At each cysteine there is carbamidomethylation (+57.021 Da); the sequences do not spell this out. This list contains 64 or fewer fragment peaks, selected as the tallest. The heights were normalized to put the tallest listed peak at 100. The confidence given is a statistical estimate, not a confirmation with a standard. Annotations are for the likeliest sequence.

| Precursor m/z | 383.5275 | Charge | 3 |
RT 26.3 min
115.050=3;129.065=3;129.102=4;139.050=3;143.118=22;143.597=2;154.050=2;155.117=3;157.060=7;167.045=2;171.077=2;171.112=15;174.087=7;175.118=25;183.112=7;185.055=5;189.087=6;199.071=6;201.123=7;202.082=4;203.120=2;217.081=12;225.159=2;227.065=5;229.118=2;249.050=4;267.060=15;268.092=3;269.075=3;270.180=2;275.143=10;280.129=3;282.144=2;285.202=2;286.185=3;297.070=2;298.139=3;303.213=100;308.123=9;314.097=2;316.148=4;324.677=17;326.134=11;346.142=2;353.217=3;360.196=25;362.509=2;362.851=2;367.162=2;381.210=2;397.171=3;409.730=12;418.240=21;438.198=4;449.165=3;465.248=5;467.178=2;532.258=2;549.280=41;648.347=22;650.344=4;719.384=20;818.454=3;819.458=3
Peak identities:
- 175.118: y1
- 303.213: y2
- 418.240: y3
- 549.280: y4
- 275.143: y4^2
- 648.347: y5
- 324.677: y5^2
- 719.384: y6
- 360.196: y6^2
- 818.454: y7
- 409.730: y7^2
- 202.082: b2
- 285.202: y2-H2O
- 286.185: y2-NH3
- 143.597: y2-NH3^2
- 532.258: y4-NH3
- 465.248: y8-H2O^2
- 185.055: b2-NH3
- 314.097: b3-NH3
- 174.087: a2
- 143.118: internal VA-CO
- 171.112: internal VA
- 189.087: internal SE-CO
- 199.071: internal SE-H2O
- 201.123: internal EV-CO
- 217.081: internal SE
- 229.118: internal EV
- 270.180: internal VAV
- 298.139: internal SEV-H2O
- 316.148: internal SEV
- 346.142: internal VMD
- 819.458: y7+i
Sequence: NSEVAVMDKR
Reliability: confident, 99%
Mods: none; Molecular formula: C46H81N15O17S; Precursor error: -4.2 ppm; Protein: Apoptosis-stimulating of p53 protein 2 (TP53BP2, Q13625); Residues: 295-304

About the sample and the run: Sample: Homo sapiens. Enzyme used for proteolysis: trypsin. The spectra were recorded with HCD fragmentation.